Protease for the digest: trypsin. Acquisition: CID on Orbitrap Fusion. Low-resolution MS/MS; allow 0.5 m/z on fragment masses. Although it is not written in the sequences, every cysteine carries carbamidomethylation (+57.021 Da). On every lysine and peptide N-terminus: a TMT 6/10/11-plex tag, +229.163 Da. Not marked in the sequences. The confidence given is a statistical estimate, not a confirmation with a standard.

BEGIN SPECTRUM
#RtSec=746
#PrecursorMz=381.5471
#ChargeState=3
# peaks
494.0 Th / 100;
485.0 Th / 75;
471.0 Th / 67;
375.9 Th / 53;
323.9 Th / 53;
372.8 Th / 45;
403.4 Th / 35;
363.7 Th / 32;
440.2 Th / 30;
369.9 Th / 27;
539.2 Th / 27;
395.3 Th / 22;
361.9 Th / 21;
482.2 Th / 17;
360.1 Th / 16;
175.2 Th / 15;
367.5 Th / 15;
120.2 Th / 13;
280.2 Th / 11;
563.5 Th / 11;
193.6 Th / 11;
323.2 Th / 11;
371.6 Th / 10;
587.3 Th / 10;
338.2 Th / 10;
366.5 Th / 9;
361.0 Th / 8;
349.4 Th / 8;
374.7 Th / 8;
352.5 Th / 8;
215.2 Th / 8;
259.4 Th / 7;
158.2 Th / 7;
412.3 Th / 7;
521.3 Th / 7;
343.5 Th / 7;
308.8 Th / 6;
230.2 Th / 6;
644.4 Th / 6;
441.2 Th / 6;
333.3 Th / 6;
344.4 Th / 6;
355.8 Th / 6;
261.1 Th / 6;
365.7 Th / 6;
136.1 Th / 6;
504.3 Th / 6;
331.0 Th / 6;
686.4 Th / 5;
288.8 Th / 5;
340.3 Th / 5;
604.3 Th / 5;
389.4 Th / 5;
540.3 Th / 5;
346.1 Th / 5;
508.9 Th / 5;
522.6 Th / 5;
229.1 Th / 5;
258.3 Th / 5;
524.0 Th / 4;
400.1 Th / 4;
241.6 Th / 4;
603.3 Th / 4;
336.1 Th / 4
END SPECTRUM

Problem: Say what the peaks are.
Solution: [(175.2, "y1"), (338.2, "y2"), (395.3, "y3"), (482.2, "y4"), (241.6, "y4++"), (539.2, "y5"), (686.4, "y6"), (193.6, "b1++"), (604.3, "b3"), (374.7, "b5++"), (403.4, "b6++"), (485.0, "b7++"), (587.3, "b3-NH3"), (375.9, "precursor-H2O+++"), (120.2, "imm. F"), (136.1, "imm. Y"), (540.3, "y5 isotope")]

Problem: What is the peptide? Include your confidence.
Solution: RAFGSGYR (0.99)